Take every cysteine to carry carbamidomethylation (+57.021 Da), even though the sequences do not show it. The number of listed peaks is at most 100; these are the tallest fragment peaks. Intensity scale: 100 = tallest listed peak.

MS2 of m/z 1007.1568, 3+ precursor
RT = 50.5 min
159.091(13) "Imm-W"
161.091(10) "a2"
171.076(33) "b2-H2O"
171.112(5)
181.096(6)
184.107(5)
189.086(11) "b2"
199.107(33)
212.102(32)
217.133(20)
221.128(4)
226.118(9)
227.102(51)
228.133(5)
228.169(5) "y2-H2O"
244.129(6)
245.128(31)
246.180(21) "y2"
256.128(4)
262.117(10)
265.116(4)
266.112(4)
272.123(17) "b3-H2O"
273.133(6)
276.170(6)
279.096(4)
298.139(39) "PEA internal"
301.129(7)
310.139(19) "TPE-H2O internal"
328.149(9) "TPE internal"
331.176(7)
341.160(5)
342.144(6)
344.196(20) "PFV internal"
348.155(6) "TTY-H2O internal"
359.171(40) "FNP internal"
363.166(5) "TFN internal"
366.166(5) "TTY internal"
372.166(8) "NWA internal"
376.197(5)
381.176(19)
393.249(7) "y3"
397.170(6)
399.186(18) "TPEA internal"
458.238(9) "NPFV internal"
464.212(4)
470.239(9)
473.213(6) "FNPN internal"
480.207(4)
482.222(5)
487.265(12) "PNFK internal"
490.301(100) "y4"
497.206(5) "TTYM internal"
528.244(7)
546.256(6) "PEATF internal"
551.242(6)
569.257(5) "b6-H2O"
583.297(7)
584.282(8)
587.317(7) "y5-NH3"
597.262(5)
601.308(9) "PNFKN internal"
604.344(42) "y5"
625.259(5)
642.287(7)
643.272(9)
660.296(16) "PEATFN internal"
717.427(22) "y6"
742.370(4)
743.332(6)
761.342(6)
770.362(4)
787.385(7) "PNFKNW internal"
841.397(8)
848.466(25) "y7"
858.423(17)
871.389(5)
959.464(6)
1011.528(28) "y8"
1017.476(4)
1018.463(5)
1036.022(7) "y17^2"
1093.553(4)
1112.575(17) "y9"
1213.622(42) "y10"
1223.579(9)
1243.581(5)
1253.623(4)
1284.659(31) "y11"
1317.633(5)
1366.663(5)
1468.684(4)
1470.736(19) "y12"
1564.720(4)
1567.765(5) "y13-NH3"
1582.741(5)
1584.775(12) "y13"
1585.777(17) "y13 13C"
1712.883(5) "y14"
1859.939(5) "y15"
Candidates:
- TSTPEATFNPNFKNWATTYMINPFVK, probability 0.99
PTMs: none | Bonds covered: 16 of 25 | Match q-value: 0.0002 | From protein: Porin (Fjoh_1779, A5FJ03) | Location: 331-356 | Species: Flavobacterium johnsoniae | Measured neutral mass: 3018.449 Da | Order taken from the database: T1-S2, T3-N9, P10-N11, V25-K26

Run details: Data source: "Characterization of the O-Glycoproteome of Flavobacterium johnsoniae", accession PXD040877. The origin of the sample is Flavobacterium johnsoniae UW101. Digestion protease: trypsin. For these measurements the instrument was Orbitrap Fusion Lumos.